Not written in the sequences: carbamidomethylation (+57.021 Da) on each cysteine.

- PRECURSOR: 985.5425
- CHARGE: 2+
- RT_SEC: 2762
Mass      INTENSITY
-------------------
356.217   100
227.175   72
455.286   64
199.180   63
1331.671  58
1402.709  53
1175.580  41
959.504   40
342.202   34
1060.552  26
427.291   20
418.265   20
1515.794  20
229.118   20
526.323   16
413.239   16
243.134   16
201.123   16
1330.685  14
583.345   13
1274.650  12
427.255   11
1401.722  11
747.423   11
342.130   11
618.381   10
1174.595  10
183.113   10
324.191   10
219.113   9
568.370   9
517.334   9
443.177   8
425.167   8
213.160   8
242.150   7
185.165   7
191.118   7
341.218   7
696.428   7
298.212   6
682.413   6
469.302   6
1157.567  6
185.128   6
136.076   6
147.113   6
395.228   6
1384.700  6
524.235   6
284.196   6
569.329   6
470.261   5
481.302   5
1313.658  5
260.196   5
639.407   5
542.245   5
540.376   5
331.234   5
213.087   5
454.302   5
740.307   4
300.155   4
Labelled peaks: 147.11 is y1 +K, 260.20 is y2 +I, 331.23 is y3 +A, 418.27 is y4 +S, 517.33 is y5 +V, 618.38 is y6 +T, 747.42 is y7 +E, 959.50 is y9 +PD, 1060.55 is y10 +T, 1175.58 is y11 +N(+0.98), 1274.65 is y12 +V, 1331.67 is y13 +G, 1402.71 is y14 +A, 1515.79 is y15 +I, 227.18 is b2 +LI, 356.22 is b3 +E, 455.29 is b4 +V, 568.37 is b5 +I, 639.41 is b6 +A, 696.43 is b7 +G, 1157.57 is y11-H2O, 1313.66 is y13-H2O, 1384.70 is y14-H2O, 199.18 is a2, 427.29 is a4, 540.38 is a5, 183.11 is TV-H2O internal, 185.13 is IA internal, 185.17 is VI-CO internal, 201.12 is TV internal, 213.09 is PD internal, 213.16 is VI internal, 229.12 is EV internal, 242.15 is IAG internal, 243.13 is IE internal, 284.20 is VIA internal, 324.19 is IEV-H2O internal, 341.22 is VIAG internal, 342.13 is PDE internal, 342.20 is IEV internal, 413.24 is EVIA internal, 443.18 is TPDE internal, 542.25 is PDETV internal
Assignment: LIEVIAGVN(+0.98)TPDETVSAIK
Match confidence: high
Not ruled out: none
Mods: deamidation on N9 | Formula: C87H148N20O31 | Calculated monoisotopic mass: 1969.0619 Da | Precursor error: +4.3 ppm | Precursor neutral mass: 1969.070 Da | Residues the ladder does not order: P11-D12

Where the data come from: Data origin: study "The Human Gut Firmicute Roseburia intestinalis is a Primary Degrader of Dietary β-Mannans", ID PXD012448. Sampled organism(s): Roseburia intestinalis L1-82. The sample: strain: L1-82; genome: PRJNA30005; medium: YCFA with 0.5% glucose; time: mid-exponential phase. Cleaved with trypsin. MS2 spectra: HCD, acquired on Q Exactive.